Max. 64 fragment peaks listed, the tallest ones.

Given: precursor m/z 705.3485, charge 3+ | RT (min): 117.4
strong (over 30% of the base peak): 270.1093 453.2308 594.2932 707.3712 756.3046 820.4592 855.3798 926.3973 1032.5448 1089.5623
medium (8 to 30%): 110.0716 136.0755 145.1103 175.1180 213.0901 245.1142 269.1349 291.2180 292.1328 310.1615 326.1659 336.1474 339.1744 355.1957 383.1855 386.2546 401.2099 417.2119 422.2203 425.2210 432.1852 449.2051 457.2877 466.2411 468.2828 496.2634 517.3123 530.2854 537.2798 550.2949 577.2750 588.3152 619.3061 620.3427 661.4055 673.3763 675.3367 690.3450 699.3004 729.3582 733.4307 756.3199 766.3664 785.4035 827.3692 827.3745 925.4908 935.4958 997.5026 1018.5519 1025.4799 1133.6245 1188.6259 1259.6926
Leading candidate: [+144.1021]-HGNPC[+45.9877]GVAVGPDLLGAYQR (99%)
Modifications: an iTRAQ 4-plex tag on the N-terminus and methylthio (MMTS) blocking on C5 | Molecular formula: C88[13C]3H144N27[15N]O26S2 | Calculated monoisotopic mass: 2113.0319 Da | Mass error: -3.9 ppm | Intensity explained: 65% | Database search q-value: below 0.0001 | From protein: Bifunctional purine biosynthesis protein PurH (purH, B5EL42) | Protein positions: 279-297 | Organism: Acidithiobacillus ferrooxidans | Observed mass: 2113.024 Da | Residues the ladder does not order: H1-N3, C5-G6, Y17-Q18
Assignments:
y1: 175.1180
y3: 466.2411
y4: 537.2798
y5: 594.2932
y6: 707.3712
y7: 820.4592
y8: 935.4958
y9: 1032.5448
y10: 1089.5623
y11: 1188.6259
y12: 1259.6926
b3: 453.2308
b4: 550.2949
b6: 756.3046
b7: 855.3798
b8: 926.3973
b9: 1025.4799
y5-NH3: 577.2750
y6-NH3: 690.3450
a7: 827.3745
internal GPD: 270.1093
H immonium: 110.0716
Y immonium: 136.0755
tag ion: 145.1103

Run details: Source species: Acidithiobacillus ferrooxidans ATCC 53993. Sample details: strain: ATCC 53993; material: cells; itraq mix: control (114), adapted to 100 mM CdSO4 (115), 60 min shock in 75 mM CdSO4 (116). Cleavage enzyme: trypsin. Spectra from TripleTOF 5600.